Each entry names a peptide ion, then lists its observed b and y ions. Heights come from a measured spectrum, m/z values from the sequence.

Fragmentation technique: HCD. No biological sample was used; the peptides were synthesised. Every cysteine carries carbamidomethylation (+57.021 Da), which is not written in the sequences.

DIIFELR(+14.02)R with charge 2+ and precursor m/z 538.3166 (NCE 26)
175.119:31 <y1+>
229.118:22 <b2+>
294.185:1 <y4++>
342.202:13 <b3+>
367.719:4 <y5++>
424.261:16 <y6++>
458.320:6 <y3+>
480.803:100 <y7++>
489.271:4 <b4+>
587.362:2 <y4+>
618.313:4 <b5+>
734.431:7 <y5+>
847.515:4 <y6+>
901.514:24 <b7+>

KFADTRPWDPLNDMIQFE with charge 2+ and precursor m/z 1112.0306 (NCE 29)
148.060:18 <y1+>
276.171:4 <b2+>
295.129:19 <y2+>
347.208:3 <b3+>
423.187:27 <y3+>
462.235:46 <b4+>
536.271:5 <y4+>
563.282:3 <b5+>
664.343:2 <b11++>
667.312:7 <y5+>
719.383:24 <b6+>
721.365:6 <b12++>
778.878:44 <b13++>
844.398:61 <b14++>
896.382:2 <y7+>
900.941:76 <b15++>
964.970:87 <b16++>
1002.516:8 <b8+>
1038.504:47 <b17++>
1106.519:35 <y9+>
1117.542:100 <b9+>
1327.679:5 <b11+>
1441.722:2 <b12+>
1504.678:2 <y12+>
1556.749:3 <b13+>

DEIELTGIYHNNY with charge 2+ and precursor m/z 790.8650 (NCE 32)
182.081:3 <y1+>
245.077:100 <b2+>
296.124:1 <y2+>
358.161:34 <b3+>
410.167:3 <y3+>
487.203:26 <b4+>
547.226:29 <y4+>
600.288:3 <b5+>
701.335:2 <b6+>
710.289:17 <y5+>
758.357:2 <b7+>
823.373:3 <y6+>
880.395:17 <y7+>
981.442:20 <y8+>
1094.526:12 <y9+>
1223.569:8 <y10+>
1336.653:1 <y11+>

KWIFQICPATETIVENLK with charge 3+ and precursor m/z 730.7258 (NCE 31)
147.113:10 <y1+>
260.197:6 <y2+>
315.182:5 <b2+>
352.200:14 <b5++>
358.221:2 <y6++>
374.240:19 <y3+>
408.742:4 <b6++>
428.266:21 <b3+>
488.757:4 <b7++>
503.282:28 <y4+>
575.334:12 <b4+>
602.351:67 <y5+>
607.835:19 <y11++>
623.326:5 <b10++>
687.847:8 <b11++>
703.393:49 <b5+>
715.435:28 <y6+>
816.477:100 <b6+>
945.525:26 <y8+>
965.990:5 <b16++>
976.507:39 <b7+>
1031.537:1 <y17++>
1046.573:35 <y9+>
1117.610:8 <y10+>
1144.597:8 <b9+>
1214.663:33 <y11+>
1245.645:3 <b10+>
1374.693:4 <y12+>

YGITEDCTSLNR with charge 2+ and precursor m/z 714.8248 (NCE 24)
175.119:7 <y1+>
221.092:27 <b2+>
289.162:18 <y2+>
334.176:25 <b3+>
402.246:8 <y3+>
435.224:17 <b4+>
489.278:18 <y4+>
548.240:20 <y9++>
564.266:10 <b5+>
590.326:15 <y5+>
604.782:20 <y10++>
633.293:7 <y11++>
679.293:8 <b6+>
750.356:27 <y6+>
839.324:2 <b7+>
865.383:58 <y7+>
994.426:53 <y8+>
1095.474:100 <y9+>
1208.558:3 <y10+>
1265.579:8 <y11+>

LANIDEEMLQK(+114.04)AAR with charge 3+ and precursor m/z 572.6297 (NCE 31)
175.119:48 <y1+>
185.128:82 <b2+>
246.156:38 <y2+>
280.169:6 <y4++>
299.171:48 <b3+>
317.193:56 <y3+>
344.198:9 <y5++>
400.741:12 <y6++>
412.255:6 <b4+>
466.261:17 <y7++>
527.282:8 <b5+>
559.331:80 <y4+>
595.303:16 <y9++>
652.817:46 <y10++>
687.390:100 <y5+>
709.359:40 <y11++>
766.380:39 <y12++>
785.368:19 <b7+>
800.474:77 <y6+>
801.899:33 <y13++>
916.408:12 <b8+>
931.514:51 <y7+>
1060.557:26 <y8+>
1189.599:20 <y9+>
1304.626:37 <y10+>

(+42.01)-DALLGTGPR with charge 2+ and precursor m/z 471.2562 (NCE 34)
175.119:5 <y1+>
229.082:34 <b2+>
272.172:3 <y2+>
329.193:9 <y3+>
342.166:30 <b3+>
430.241:10 <y4+>
455.250:2 <b4+>
487.262:100 <y5+>
600.346:73 <y6+>
713.430:7 <y7+>
784.468:2 <y8+>

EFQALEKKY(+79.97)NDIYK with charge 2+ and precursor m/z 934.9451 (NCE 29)
147.113:16 <y1+>
310.176:100 <y2+>
405.177:14 <b3+>
423.260:26 <y3+>
476.214:44 <b4+>
589.298:20 <b5+>
723.819:46 <b11++>
732.860:18 <y11++>
796.890:14 <y12++>
861.892:59 <b13++>
870.424:47 <y13++>
895.360:18 <y6+>
1023.455:20 <y7+>
1151.550:28 <y8+>
1446.630:19 <b11+>
1559.714:27 <b12+>

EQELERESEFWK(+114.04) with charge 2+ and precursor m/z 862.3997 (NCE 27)
258.108:7 <b2+>
261.156:100 <y1+>
447.235:66 <y2+>
594.303:26 <y3+>
669.328:11 <y9++>
810.378:5 <y5+>
914.421:5 <b7+>
939.421:5 <y6+>
1001.453:13 <b8+>
1095.522:11 <y7+>
1130.496:44 <b9+>
1277.564:80 <b10+>
1337.648:9 <y9+>
1463.644:67 <b11+>
1466.691:11 <y10+>